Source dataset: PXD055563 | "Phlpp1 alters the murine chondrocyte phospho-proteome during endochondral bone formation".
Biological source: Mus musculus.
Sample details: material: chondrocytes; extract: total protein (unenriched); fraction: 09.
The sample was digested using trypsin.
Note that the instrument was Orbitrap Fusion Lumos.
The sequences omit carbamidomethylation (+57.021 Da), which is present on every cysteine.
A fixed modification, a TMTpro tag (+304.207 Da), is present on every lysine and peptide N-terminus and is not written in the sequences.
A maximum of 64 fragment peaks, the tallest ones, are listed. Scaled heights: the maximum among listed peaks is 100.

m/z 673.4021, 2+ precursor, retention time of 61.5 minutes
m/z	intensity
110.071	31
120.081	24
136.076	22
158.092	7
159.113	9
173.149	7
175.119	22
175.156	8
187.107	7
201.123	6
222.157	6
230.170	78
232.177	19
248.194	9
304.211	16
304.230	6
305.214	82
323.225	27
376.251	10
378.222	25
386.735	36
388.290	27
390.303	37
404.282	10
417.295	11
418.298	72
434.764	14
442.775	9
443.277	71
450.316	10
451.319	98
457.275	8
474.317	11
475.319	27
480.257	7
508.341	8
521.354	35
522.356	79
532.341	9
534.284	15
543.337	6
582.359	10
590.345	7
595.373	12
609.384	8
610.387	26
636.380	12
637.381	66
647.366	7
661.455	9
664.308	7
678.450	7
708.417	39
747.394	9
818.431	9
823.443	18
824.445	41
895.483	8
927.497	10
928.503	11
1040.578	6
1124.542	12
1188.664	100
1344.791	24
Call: LGGEYAK [85%]; alternatively none of these [15%]
PTMs: only the fixed ones | Share of listed intensity explained: 33% | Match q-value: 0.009 | Taxon: Mus musculus
Assigned peaks:
451.319  y1
522.356  y2
928.503  y6
418.298  b1
475.319  b2
532.341  b3
824.445  b5
895.483  b6
390.303  a1
136.076  immonium Y
305.214  intact tag